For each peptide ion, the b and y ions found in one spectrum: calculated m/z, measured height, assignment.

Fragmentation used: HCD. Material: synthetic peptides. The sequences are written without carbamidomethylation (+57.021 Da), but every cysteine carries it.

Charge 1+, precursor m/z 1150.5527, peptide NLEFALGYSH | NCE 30
* 156.077 = 0.630 [y1]
* 228.134 = 0.490 [b2]
* 243.109 = 0.630 [y2]
* 357.177 = 0.500 [b3]
* 406.172 = 0.320 [y3]
* 463.194 = 1.000 [y4]
* 504.245 = 0.300 [b4]
* 575.282 = 0.360 [b5]
* 576.278 = 0.710 [y5]
* 647.315 = 0.370 [y6]
* 688.366 = 0.110 [b6]
* 745.388 = 0.160 [b7]
* 794.383 = 0.250 [y7]
* 908.451 = 0.090 [b8]
* 923.426 = 0.100 [y8]
* 1036.510 = 0.030 [y9]

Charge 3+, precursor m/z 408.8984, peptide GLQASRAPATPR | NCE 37
* 171.113 = 0.290 [b2]
* 175.119 = 0.410 [y1]
* 271.158 = 0.140 [y5^2+]
* 272.172 = 0.340 [y2]
* 299.171 = 0.040 [b3]
* 373.219 = 0.140 [y3]
* 384.727 = 0.040 [y7^2+]
* 428.243 = 0.320 [y8^2+]
* 444.257 = 0.260 [y4]
* 463.762 = 0.910 [y9^2+]
* 527.791 = 1.000 [y10^2+]
* 541.309 = 0.810 [y5]
* 612.346 = 0.430 [y6]
* 613.342 = 0.150 [b6]

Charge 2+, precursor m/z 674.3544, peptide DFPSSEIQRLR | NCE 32
* 175.119 = 0.090 [y1]
* 263.103 = 0.020 [b2]
* 288.203 = 0.020 [y2]
* 343.227 = 0.030 [y5^2+]
* 451.264 = 0.010 [y7^2+]
* 543.307 = 0.290 [y9^2+]
* 616.841 = 1.000 [y10^2+]
* 685.447 = 0.010 [y5]
* 988.553 = 0.020 [y8]
* 1060.506 = 0.020 [b9]
* 1085.606 = 0.030 [y9]
* 1173.590 = 0.020 [b10]

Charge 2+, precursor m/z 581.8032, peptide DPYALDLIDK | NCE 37
* 147.113 = 0.340 [y1]
* 213.087 = 0.770 [b2]
* 262.140 = 1.000 [y2]
* 375.224 = 0.520 [y3]
* 376.150 = 0.480 [b3]
* 447.187 = 0.250 [b4]
* 488.308 = 0.420 [y4]
* 524.290 = 0.050 [y9^2+]
* 560.271 = 0.110 [b5]
* 603.335 = 0.350 [y5]
* 675.298 = 0.070 [b6]
* 716.419 = 0.500 [y6]
* 787.456 = 0.730 [y7]
* 950.519 = 0.380 [y8]
* 1047.572 = 0.010 [y9]

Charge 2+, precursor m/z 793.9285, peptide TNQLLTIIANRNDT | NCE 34
* 216.098 = 0.370 [b2]
* 344.156 = 0.680 [b3]
* 457.241 = 0.290 [b4]
* 690.317 = 0.070 [y6]
* 803.401 = 0.700 [y7]
* 916.485 = 0.430 [y8]
* 1017.532 = 1.000 [y9]
* 1130.616 = 0.870 [y10]
* 1243.700 = 0.360 [y11]

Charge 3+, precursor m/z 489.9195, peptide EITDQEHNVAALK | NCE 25
* 147.113 = 0.040 [y1]
* 243.134 = 0.030 [b2]
* 260.197 = 0.020 [y2]
* 331.234 = 0.020 [y3]
* 376.724 = 0.030 [y7^2+]
* 402.271 = 0.050 [y4]
* 441.246 = 0.060 [y8^2+]
* 501.340 = 0.010 [y5]
* 505.275 = 0.130 [y9^2+]
* 562.788 = 0.480 [y10^2+]
* 613.312 = 1.000 [y11^2+]
* 615.382 = 0.030 [y6]
* 669.854 = 0.020 [y12^2+]
* 752.441 = 0.020 [y7]
* 881.484 = 0.010 [y8]

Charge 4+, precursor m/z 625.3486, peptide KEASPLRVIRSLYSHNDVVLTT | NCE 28
* 120.066 = 0.130 [y1]
* 221.113 = 0.280 [y2]
* 334.197 = 0.030 [y3]
* 579.997 = 0.030 [b15^3+]
* 618.011 = 0.040 [b16^3+]
* 656.353 = 0.720 [b17^3+]
* 689.376 = 1.000 [b18^3+]
* 722.399 = 0.860 [b19^3+]
* 760.094 = 0.180 [b20^3+]
* 793.776 = 0.040 [b21^3+]
* 869.492 = 0.020 [b15^2+]
* 984.026 = 0.020 [b17^2+]
* 1033.561 = 0.030 [b18^2+]
* 1083.095 = 0.050 [b19^2+]

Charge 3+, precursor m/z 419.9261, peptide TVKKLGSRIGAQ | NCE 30
* 147.076 = 0.630 [y1]
* 201.123 = 0.320 [b2]
* 218.114 = 0.060 [y2]
* 285.702 = 0.040 [b5^2+]
* 314.213 = 0.020 [b6^2+]
* 329.218 = 0.030 [b3]
* 388.219 = 0.010 [y4]
* 435.780 = 0.110 [b8^2+]
* 457.313 = 0.040 [b4]
* 465.280 = 0.260 [y9^2+]
* 492.322 = 0.050 [b9^2+]
* 529.327 = 1.000 [y10^2+]
* 544.320 = 0.050 [y5]
* 556.351 = 0.910 [b11^2+]
* 578.862 = 0.180 [y11^2+]
* 631.352 = 0.090 [y6]
* 688.374 = 0.410 [y7]
* 801.458 = 0.440 [y8]
* 929.553 = 0.160 [y9]

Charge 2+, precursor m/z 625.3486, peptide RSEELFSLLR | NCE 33
* 175.119 = 1.000 [y1]
* 244.140 = 0.040 [b2]
* 288.203 = 0.050 [y2]
* 373.183 = 0.180 [b3]
* 381.693 = 0.030 [b6^2+]
* 401.287 = 0.030 [y3]
* 425.209 = 0.070 [b7^2+]
* 488.319 = 0.070 [y4]
* 502.226 = 0.170 [b4]
* 615.310 = 0.150 [b5]
* 635.388 = 0.120 [y5]
* 748.472 = 0.200 [y6]
* 762.378 = 0.130 [b6]
* 849.410 = 0.250 [b7]
* 877.514 = 0.170 [y7]
* 962.494 = 0.350 [b8]
* 1006.557 = 0.090 [y8]
* 1075.578 = 0.290 [b9]
* 1093.589 = 0.320 [y9]

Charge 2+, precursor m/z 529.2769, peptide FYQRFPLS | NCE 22
* 106.050 = 0.090 [y1]
* 311.139 = 0.340 [b2]
* 316.187 = 0.310 [y3]
* 371.687 = 0.150 [b5^2+]
* 420.214 = 0.690 [b6^2+]
* 439.198 = 0.080 [b3]
* 455.743 = 0.140 [y7^2+]
* 463.255 = 0.480 [y4]
* 476.756 = 1.000 [b7^2+]
* 595.299 = 0.140 [b4]
* 619.356 = 0.220 [y5]
* 742.367 = 0.510 [b5]
* 747.415 = 0.950 [y6]
* 910.478 = 0.180 [y7]
* 952.504 = 0.230 [b7]

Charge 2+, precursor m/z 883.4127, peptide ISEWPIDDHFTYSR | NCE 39
* 175.119 = 0.410 [y1]
* 201.123 = 0.180 [b2]
* 262.151 = 0.040 [y2]
* 330.166 = 0.060 [b3]
* 425.214 = 0.060 [y3]
* 520.725 = 0.040 [y8^2+]
* 526.262 = 0.200 [y4]
* 625.794 = 0.070 [y10^2+]
* 673.330 = 0.240 [y5]
* 810.389 = 1.000 [y6]
* 925.416 = 0.330 [y7]
* 1040.443 = 0.290 [y8]
* 1153.527 = 0.080 [y9]
* 1250.580 = 0.700 [y10]

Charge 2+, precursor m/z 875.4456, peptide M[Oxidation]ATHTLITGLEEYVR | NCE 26
* 175.119 = 0.170 [y1]
* 320.127 = 0.080 [b3]
* 437.251 = 0.050 [y3]
* 457.186 = 0.230 [b4]
* 558.234 = 0.330 [b5]
* 566.293 = 0.110 [y4]
* 671.318 = 0.300 [b6]
* 695.336 = 0.140 [y5]
* 715.886 = 0.550 [y12^2+]
* 766.409 = 0.350 [y13^2+]
* 784.402 = 0.360 [b7]
* 865.441 = 0.510 [y7]
* 885.450 = 0.120 [b8]
* 966.489 = 1.000 [y8]
* 1055.555 = 0.060 [b10]
* 1079.573 = 0.620 [y9]
* 1192.657 = 0.570 [y10]
* 1293.705 = 0.570 [y11]
* 1313.641 = 0.070 [b12]
* 1430.764 = 0.160 [y12]

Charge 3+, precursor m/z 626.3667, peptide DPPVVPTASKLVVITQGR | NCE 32
* 175.119 = 0.040 [y1]
* 213.087 = 0.250 [b2]
* 232.140 = 0.020 [y2]
* 310.140 = 0.130 [b3]
* 360.199 = 0.030 [y3]
* 409.208 = 0.140 [b4]
* 461.247 = 0.130 [y4]
* 507.327 = 0.020 [y9^2+]
* 508.277 = 0.120 [b5]
* 550.843 = 0.010 [y10^2+]
* 553.316 = 0.010 [b11^2+]
* 574.331 = 0.180 [y5]
* 586.362 = 0.030 [y11^2+]
* 636.885 = 0.030 [y12^2+]
* 652.385 = 0.040 [b13^2+]
* 673.399 = 0.310 [y6]
* 685.412 = 1.000 [y13^2+]
* 734.946 = 0.320 [y14^2+]
* 772.468 = 0.240 [y7]
* 777.414 = 0.010 [b8]
* 784.480 = 0.070 [y15^2+]
* 833.007 = 0.590 [y16^2+]
* 885.552 = 0.190 [y8]
* 1013.647 = 0.040 [y9]
* 1100.679 = 0.060 [y10]
* 1171.716 = 0.030 [y11]
* 1272.763 = 0.030 [y12]
* 1369.816 = 0.230 [y13]
* 1468.885 = 0.010 [y14]